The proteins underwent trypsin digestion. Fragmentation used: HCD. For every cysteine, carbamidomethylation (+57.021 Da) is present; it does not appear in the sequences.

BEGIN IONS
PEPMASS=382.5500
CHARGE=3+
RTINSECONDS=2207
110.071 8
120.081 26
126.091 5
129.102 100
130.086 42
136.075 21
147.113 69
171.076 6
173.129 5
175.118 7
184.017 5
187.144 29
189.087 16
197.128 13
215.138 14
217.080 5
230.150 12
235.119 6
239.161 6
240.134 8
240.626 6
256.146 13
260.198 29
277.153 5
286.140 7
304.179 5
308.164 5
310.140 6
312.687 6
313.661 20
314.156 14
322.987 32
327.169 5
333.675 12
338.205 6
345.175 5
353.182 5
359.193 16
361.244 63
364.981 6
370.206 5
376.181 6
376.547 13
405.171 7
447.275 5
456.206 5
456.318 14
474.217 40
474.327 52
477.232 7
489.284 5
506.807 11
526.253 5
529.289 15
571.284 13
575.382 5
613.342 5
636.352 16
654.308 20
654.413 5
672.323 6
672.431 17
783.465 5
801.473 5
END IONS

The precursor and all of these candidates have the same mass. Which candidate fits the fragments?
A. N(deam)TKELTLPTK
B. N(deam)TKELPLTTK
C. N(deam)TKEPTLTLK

C
The counts of b and y ions that match are 6 for A, 6 for B and 12 for C.

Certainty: confident
Marked peaks:
ion	m/z
y1-H2O	129.10
y1-NH3	130.09
y1	147.11
int TL-CO	187.14
a2	189.09
int TL-H2O	197.13
int TL	215.14
b2	217.08
int TK	230.15
y2	260.20
b5^2	286.14
b3-H2O	327.17
b3	345.18
int TKE	359.19
y3	361.24
p-H2O^3	376.55
b4-H2O	456.21
y4-H2O	456.32
b4	474.22
y4	474.33
y9-H2O^2	506.81
y5	575.38
b6-H2O	654.31
y6-H2O	654.41
b6	672.32
y6	672.43
y7-H2O	783.47
y7	801.47